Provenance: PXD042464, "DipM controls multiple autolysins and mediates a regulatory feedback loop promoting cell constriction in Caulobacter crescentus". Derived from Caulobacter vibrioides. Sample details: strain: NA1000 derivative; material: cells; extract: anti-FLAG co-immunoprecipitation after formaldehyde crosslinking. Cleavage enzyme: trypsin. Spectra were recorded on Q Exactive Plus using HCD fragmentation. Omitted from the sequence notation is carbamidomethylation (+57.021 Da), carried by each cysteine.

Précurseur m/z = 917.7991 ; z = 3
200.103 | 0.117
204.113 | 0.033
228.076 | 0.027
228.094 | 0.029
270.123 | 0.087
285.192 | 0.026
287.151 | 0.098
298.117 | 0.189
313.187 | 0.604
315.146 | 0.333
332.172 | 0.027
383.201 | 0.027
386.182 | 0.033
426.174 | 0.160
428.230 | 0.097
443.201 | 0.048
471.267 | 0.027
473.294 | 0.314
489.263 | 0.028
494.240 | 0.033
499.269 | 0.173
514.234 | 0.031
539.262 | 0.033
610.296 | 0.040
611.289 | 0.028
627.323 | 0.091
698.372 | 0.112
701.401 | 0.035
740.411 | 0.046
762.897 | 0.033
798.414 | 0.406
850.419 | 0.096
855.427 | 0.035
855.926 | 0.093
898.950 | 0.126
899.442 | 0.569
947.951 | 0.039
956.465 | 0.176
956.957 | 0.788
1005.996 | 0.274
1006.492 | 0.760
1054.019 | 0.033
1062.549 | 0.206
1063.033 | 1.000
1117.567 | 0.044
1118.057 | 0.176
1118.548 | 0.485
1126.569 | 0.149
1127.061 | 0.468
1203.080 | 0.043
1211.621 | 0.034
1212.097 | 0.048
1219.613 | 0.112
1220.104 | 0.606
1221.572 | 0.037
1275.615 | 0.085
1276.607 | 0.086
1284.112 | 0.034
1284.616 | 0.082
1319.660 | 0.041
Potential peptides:
- IAQWQLVDSN(+0.98)AEALSFFELDAARR - 98%
Chemical formula: C123H187N33O39
Calculated mass: 2750.3664 Da
Intensity explained: 77%
Bonds covered: 15 of 23
Organism: Caulobacter vibrioides
Order not fixed by the main ion series: A2-Q3, A13-L14, S15-F16, F17-E18, L19-D20, A21-R24
Assigned peaks:
200.103 | 0.117 [AQ internal]
204.113 | 0.033 [?]
228.076 | 0.027 [?]
228.094 | 0.029 [?]
270.123 | 0.087 [?]
285.192 | 0.026 [a3+]
287.151 | 0.098 [QW-CO internal]
298.117 | 0.189 [?]
313.187 | 0.604 [b3+]
315.146 | 0.333 [QW internal]
332.172 | 0.027 [?]
383.201 | 0.027 [?]
386.182 | 0.033 [AQW internal]
426.174 | 0.160 [?]
428.230 | 0.097 [WQL internal]
443.201 | 0.048 [QWQ internal]
471.267 | 0.027 [?]
473.294 | 0.314 [y4+]
489.263 | 0.028 [y8++]
494.240 | 0.033 [?]
499.269 | 0.173 [b4+]
514.234 | 0.031 [?]
539.262 | 0.033 [?]
610.296 | 0.040 [b5-NH3+]
611.289 | 0.028 [?]
627.323 | 0.091 [b5+]
698.372 | 0.112 [y12++]
701.401 | 0.035 [y6+]
740.411 | 0.046 [b6+]
762.897 | 0.033 [y13++]
798.414 | 0.406 [y14++]
850.419 | 0.096 [?]
855.427 | 0.035 [?]
855.926 | 0.093 [y15++]
898.950 | 0.126 [?]
899.442 | 0.569 [y16++]
947.951 | 0.039 [y17-H2O++]
956.465 | 0.176 [?]
956.957 | 0.788 [y17++]
1005.996 | 0.274 [?]
1006.492 | 0.760 [y18++]
1054.019 | 0.033 [y19-H2O++]
1062.549 | 0.206 [?]
1063.033 | 1.000 [y19++]
1117.567 | 0.044 [?]
1118.057 | 0.176 [y20-H2O++]
1118.548 | 0.485 [y20-NH3++]
1126.569 | 0.149 [?]
1127.061 | 0.468 [y20++]
1203.080 | 0.043 [?]
1211.621 | 0.034 [y10+]
1212.097 | 0.048 [?]
1219.613 | 0.112 [?]
1220.104 | 0.606 [y21++]
1221.572 | 0.037 [?]
1275.615 | 0.085 [y22-NH3++]
1276.607 | 0.086 [?]
1284.112 | 0.034 [?]
1284.616 | 0.082 [?]
1319.660 | 0.041 [y23++]